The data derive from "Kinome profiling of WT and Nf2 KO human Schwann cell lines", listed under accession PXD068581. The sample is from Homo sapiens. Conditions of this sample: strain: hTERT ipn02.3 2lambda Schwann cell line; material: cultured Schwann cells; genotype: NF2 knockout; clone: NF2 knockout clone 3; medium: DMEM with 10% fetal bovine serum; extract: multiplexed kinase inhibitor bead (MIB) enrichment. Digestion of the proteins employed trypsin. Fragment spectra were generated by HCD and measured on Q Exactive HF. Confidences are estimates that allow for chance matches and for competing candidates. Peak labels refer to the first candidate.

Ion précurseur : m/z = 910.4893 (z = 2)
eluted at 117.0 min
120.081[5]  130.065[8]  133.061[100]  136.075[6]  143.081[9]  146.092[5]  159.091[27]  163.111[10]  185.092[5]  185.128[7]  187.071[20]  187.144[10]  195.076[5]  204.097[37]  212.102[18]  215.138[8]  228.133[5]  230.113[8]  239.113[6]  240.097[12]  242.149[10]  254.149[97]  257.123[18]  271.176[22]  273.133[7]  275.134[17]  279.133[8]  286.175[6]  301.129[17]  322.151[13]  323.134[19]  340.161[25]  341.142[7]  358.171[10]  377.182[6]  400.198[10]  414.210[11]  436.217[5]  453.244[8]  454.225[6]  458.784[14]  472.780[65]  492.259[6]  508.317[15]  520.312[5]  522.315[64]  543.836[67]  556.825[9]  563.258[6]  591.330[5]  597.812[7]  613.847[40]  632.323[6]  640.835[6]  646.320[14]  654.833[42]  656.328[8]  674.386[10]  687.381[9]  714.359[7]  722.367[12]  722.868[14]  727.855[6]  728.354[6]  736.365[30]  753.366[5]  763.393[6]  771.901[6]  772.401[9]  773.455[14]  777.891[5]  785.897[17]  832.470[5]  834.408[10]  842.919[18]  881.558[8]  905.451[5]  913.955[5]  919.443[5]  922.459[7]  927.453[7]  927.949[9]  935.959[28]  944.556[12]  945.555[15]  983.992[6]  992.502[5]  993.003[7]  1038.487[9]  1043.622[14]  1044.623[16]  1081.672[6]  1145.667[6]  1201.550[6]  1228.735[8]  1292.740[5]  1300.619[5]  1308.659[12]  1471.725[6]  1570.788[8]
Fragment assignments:
- y4, 492.259
- y5 +V, 591.330
- y7 +QL, 832.470
- y8 +I, 945.555
- y9 +V, 1044.623
- y10 +T, 1145.667
- y11 +F, 1292.740
- b2 +LN, 228.133
- y2-NH3, 271.176
- y6-NH3, 687.381
- y8-CH4SO, 881.558
- y10-CH4SO, 1081.672
- y11-CH4SO, 1228.735
- imm(F), 120.081
Top hit: LNDGQFTVIQLVGM[Oxidation]LR
How sure: 90%
Modifications: oxidation on M14
Molecular formula: C80H134N22O24S
Theoretical neutral mass: 1818.9662 Da
Matched intensity: 9%
Cleavages seen: 8 of 15
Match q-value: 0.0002
Order not fixed by the main ion series: L1-N2, D3-Q5, Q10-L11, G13-R16